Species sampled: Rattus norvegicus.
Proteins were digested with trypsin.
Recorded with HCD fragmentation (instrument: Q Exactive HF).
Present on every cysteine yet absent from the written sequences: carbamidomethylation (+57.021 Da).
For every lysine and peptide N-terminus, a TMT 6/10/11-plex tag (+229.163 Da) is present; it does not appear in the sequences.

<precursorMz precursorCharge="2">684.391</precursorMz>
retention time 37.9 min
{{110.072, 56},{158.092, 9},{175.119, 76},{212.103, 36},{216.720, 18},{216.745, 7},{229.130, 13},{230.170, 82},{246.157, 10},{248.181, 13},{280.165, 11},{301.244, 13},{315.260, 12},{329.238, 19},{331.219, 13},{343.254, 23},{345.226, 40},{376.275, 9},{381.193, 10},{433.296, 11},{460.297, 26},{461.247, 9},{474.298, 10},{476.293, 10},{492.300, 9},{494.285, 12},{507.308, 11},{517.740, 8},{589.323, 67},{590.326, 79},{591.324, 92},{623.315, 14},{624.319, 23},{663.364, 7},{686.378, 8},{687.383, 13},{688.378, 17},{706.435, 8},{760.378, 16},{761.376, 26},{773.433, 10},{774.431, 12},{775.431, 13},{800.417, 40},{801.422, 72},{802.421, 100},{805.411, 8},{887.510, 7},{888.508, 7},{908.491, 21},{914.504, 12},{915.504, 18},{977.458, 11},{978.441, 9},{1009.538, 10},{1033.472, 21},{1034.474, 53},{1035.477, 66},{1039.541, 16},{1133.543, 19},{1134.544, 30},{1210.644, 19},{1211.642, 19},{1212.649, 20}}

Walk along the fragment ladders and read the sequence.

Converting the precursor at m/z 684.391 (2+) to neutral mass gives 1366.767 Da.

The y ions, taken from the C-terminus, build up from water plus a proton (19.018):
y1 175.119: +156.101 = R
y2 246.157: +71.038 = A
y(n) 775.431: +529.274 = a gap, left open
y(n) 1039.541: +264.110 = a mass that would fit T + Y
The last y ion falls 328.23 short of MH+, which corresponds to V with the terminal +229.16

Reading from the N-terminal end, the b series starts at a proton (1.007):
b1 329.238: +328.231 = V with the terminal +229.16
b2 492.300: +163.062 = Y
b4 706.435: +214.135 = a mass that would fit L/I + T
b6 908.491: +202.056 = a mass that would fit D + S
b7 1009.538: +101.047 = T
Subtracting water and the last b ion from MH+: 340.23 = a gap, left open

b 492.300 plus y 775.431 differs from the neutral mass plus two protons by 101.05 = T
b 706.435 plus y 775.431 differs from the neutral mass plus two protons by 113.08 = L/I
b 1009.538 plus y 246.157 differs from the neutral mass plus two protons by 113.09 = L/I

From these steps alone: VYTL[gap 202.056]TLAR. L is written for L/I.

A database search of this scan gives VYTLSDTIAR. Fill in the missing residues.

- SD: calculated 202.059, observed 202.056
Calculated mass 1366.766 Da; observed 1366.767 Da.

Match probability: 99%
Annotated peaks: y1-NH3 158.092 | y1 175.119 | y2-NH3 229.130 | intact tag 230.170 | y2 246.157 | a1 301.244 | b1 329.238 | b2-H2O 474.298 | b2 492.300 | b4 706.435 | y7 775.431 | b6 908.491 | b7 1009.538 | y9 1039.541